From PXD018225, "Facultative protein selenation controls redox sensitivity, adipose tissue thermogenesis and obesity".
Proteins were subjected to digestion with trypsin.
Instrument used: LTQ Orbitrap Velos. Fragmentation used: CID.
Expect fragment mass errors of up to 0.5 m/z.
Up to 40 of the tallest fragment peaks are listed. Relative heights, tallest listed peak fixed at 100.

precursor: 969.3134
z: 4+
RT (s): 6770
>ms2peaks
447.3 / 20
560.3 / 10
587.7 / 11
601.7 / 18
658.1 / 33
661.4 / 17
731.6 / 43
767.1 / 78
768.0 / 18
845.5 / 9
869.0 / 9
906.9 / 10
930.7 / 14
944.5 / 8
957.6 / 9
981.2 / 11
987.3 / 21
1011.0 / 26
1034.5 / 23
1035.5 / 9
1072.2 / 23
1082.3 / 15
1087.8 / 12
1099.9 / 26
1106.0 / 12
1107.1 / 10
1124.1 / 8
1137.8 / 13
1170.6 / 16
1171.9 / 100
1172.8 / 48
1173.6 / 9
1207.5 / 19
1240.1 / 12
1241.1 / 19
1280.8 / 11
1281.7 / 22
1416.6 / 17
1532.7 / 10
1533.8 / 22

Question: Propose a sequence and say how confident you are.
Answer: [TMT6plex]-K[TMT6plex]LGESC[Nethylmaleimide]IFAPANVTSEK[TMT6plex]EIQAALTLAK[TMT6plex] (confidence 0.99)

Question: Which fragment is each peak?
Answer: 447.3 -> y2, 560.3 -> y3, 601.7 -> b6^2, 658.1 -> b7^2, 661.4 -> y4, 731.6 -> b8^2, 767.1 -> b9^2, 845.5 -> y6, 930.7 -> y13^2, 944.5 -> b19^3, 957.6 -> b13^2, 981.2 -> y14^2, 1072.2 -> b23^3, 1087.8 -> y16^2, 1106.0 -> b24^3, 1171.9 -> y18^2, 1207.5 -> y19^2, 1280.8 -> y20^2, 1532.7 -> b9

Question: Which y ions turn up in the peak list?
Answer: y2, y3, y4, y6, y13, y14, y16, y18, y19 and y20.

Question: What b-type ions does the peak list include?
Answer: b6, b7, b8, b9, b13, b19, b23 and b24.

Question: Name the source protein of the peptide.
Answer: 3-hydroxyacyl-CoA dehydrogenase type-2 (Hsd17b10, O08756), residues 53 to 79.

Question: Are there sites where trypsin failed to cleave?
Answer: Total missed: 2 (after K1 and K17).